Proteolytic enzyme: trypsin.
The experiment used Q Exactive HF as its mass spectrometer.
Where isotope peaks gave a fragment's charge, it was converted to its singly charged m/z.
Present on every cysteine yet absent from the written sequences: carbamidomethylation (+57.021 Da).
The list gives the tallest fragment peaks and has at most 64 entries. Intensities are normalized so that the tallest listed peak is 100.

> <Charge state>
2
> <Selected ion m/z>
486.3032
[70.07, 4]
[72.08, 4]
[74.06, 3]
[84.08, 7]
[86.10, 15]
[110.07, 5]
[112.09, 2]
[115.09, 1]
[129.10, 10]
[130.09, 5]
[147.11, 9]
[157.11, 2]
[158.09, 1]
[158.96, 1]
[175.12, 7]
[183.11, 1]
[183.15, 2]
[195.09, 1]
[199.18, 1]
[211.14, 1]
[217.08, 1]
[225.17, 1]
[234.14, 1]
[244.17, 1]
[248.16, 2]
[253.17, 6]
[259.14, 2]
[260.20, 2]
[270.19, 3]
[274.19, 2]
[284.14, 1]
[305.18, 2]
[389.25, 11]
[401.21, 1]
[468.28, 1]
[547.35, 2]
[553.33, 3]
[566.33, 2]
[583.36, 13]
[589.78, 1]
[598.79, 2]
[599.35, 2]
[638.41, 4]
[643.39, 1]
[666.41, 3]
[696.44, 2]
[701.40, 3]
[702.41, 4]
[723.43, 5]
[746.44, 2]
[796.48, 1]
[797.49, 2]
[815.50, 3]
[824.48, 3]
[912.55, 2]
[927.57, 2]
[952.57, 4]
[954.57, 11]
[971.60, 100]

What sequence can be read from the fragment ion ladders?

The precursor, m/z 486.3032 with charge state 2+, has neutral mass 970.592 Da.

The y series goes from the C-terminus, and its starting value is water plus a proton (19.018):
y1 175.12: +156.10 = R
y3 389.25: +214.13 = perhaps L/I + T (order unknown)
y? 702.41: +313.16 = residues left unassigned
y? 815.50: +113.09 = L/I
Step from the last y ion to MH+: 156.10 = R

Here is the b series, read from the N-terminus and starting from a proton (1.007):
b2 270.19: +269.18 = perhaps L/I + R (order unknown)
b? 583.36: +313.17 = residues left unassigned
b? 696.44: +113.08 = L/I
b? 797.49: +101.05 = T
From the final b ion to the full peptide (MH+, water subtracted): 156.10 = R

These singly charged ions give only part of the sequence: RL[313.17 Da]LTR. Each L may be isoleucine.

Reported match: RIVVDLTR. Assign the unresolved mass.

- VVD: calculated 313.164, observed 313.17
Its calculated mass is 970.592 Da, and the precursor gives 970.592.

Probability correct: 99%
Identified fragments: V immonium at 72.08; T immonium at 74.06; L/I immonium at 86.10; R-NH3 immonium at 112.09; y1-H2O at 157.11; y1-NH3 at 158.09; y1 at 175.12; b2-NH3 at 253.17; y2-NH3 at 259.14; b2 at 270.19; y3 at 389.25; b5-NH3 at 566.33; b5 at 583.36; b6 at 696.44; y6 at 702.41; b7 at 797.49; y7 at 815.50; precursor at 971.60